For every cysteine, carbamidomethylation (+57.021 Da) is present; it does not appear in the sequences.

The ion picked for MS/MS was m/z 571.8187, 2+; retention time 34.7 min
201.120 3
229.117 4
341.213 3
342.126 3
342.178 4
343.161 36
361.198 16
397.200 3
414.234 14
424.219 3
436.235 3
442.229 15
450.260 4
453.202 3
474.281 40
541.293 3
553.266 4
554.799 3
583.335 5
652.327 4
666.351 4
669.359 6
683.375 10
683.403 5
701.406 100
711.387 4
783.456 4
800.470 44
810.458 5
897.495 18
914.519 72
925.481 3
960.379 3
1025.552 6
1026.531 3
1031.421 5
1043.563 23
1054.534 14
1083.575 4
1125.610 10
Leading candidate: VENVQVIWR (0.99)
Chemical formula: C52H83N15O14; Precursor error: -1.4 ppm; Share of listed intensity explained: 81%; Bond coverage: 6 of 8; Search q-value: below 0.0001; Protein match: Glucose / sorbosone dehydrogenase (CCNA_01575, A0A0H3C7S1); Protein positions: 165-173; Taxon: Caulobacter vibrioides; Stretches of unproven order: Q5-V6, W8-R9
Fragment assignments:
a2	201.12
b2	229.12
internal-NVQ	342.18
b3	343.16
y2	361.20
a4	414.23
b4-H2O	424.22
b4	442.23
y3	474.28
b5-NH3	553.27
b6-NH3	652.33
b6	669.36
y5	701.41
y6-NH3	783.46
y6	800.47
y7-NH3	897.50
y7	914.52
y8-H2O	1025.55
y8-NH3	1026.53
y8	1043.56

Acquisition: Sample from Caulobacter vibrioides NA1000. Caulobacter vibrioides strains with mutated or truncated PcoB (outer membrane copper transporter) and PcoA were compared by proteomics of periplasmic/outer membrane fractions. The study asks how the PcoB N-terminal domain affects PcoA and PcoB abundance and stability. Experimental condition: strain: NA1000; medium: PYE. The digest was prepared with trypsin. Measured on timsTOF Pro.